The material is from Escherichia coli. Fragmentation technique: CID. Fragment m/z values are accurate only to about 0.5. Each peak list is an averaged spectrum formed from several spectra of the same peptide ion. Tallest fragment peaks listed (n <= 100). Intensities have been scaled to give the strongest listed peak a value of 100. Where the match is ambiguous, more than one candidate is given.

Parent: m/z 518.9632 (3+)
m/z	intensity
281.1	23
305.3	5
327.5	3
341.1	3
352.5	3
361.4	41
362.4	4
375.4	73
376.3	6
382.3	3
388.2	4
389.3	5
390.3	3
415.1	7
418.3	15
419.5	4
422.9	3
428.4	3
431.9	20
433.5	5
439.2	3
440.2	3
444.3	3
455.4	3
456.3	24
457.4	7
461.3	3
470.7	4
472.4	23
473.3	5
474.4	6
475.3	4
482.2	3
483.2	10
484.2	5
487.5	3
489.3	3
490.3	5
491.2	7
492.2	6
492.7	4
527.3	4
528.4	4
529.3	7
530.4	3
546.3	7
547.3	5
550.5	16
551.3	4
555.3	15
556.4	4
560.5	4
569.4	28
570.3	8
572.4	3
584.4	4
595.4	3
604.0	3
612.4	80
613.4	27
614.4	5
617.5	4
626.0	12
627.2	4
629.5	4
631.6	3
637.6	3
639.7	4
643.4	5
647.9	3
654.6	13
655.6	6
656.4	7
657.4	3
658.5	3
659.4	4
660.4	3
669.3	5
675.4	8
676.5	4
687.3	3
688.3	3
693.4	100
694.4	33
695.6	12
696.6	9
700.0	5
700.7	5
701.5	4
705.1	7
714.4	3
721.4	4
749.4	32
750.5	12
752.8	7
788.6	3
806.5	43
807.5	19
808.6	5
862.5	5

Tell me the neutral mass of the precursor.
Evaluating 3 × (m/z − 1.00728) gives 1553.868 Da.

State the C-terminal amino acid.
K, lysine.

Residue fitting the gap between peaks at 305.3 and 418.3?
Observed difference: 113.0. Matching residue: leucine or isoleucine (L/I). Residue mass: 113.1.

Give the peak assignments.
[(305.3, "y3"), (418.3, "y4"), (546.3, "y5"), (693.4, "y6"), (806.5, "y7"), (472.4, "y8++"), (550.5, "y10++"), (456.3, "b4"), (555.3, "b5"), (612.4, "b6"), (749.4, "b7"), (375.4, "b7++"), (862.5, "b8"), (431.9, "b8++"), (569.4, "b10++"), (626.0, "b11++"), (654.6, "b12++"), (457.4, "b4 13C"), (556.4, "b5 13C"), (613.4, "b6 13C"), (694.4, "y6 13C"), (750.5, "b7 13C"), (807.5, "y7 13C")]

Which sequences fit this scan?
RGIEVGHIFQLGTK
Confidence: very high
Also possible: -

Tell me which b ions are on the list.
b4, b5, b6, b7, b8, b10, b11 and b12.

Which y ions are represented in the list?
y3, y4, y5, y6, y7, y8 and y10.

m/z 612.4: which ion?
m/z 612.4 = b6; the first 6 residues (RGIEVG), charge 1+.

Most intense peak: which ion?
The peak at m/z 693.4 is y6: the last 6 residues (FQLGTK), charge 1+.